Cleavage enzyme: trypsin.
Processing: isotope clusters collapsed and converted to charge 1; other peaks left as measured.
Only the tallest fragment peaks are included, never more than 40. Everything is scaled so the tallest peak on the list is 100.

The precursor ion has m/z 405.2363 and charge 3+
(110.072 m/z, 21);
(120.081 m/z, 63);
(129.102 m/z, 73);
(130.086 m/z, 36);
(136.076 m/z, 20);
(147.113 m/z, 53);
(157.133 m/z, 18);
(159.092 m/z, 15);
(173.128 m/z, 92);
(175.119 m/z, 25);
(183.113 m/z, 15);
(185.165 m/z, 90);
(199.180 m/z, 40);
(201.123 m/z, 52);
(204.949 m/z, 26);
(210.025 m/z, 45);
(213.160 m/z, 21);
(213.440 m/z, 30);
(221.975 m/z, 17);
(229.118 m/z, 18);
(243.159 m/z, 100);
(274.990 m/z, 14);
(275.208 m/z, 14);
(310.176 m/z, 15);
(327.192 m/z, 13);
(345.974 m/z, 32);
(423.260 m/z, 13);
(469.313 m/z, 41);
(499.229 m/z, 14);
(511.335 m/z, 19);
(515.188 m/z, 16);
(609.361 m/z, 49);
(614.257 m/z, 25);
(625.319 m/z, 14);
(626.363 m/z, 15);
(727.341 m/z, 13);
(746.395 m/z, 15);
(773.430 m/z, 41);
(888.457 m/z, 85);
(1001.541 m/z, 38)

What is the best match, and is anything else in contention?
#1 VLLDFDHVKK | very strong

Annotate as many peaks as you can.
| m/z | ion |
|---|---|
| 110.072 | imm(H) |
| 120.081 | imm(F) |
| 129.102 | y1-H2O |
| 130.086 | y1-NH3 |
| 147.113 | y1 |
| 185.165 | a2 |
| 213.160 | b2 |
| 275.208 | y2 |
| 423.260 | b4-H2O |
| 499.229 | internal FDHV |
| 511.335 | y4 |
| 515.188 | internal DFDH |
| 626.363 | y5 |
| 773.430 | y6 |
| 888.457 | y7 |
| 1001.541 | y8 |

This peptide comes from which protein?
Peptidyl-prolyl cis-trans isomerase CYP65 (LOC104249900, A0A1U7YKW9, Nicotiana sylvestris), residues 168 to 177 (shared; other genes: 2).

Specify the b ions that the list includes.
b2.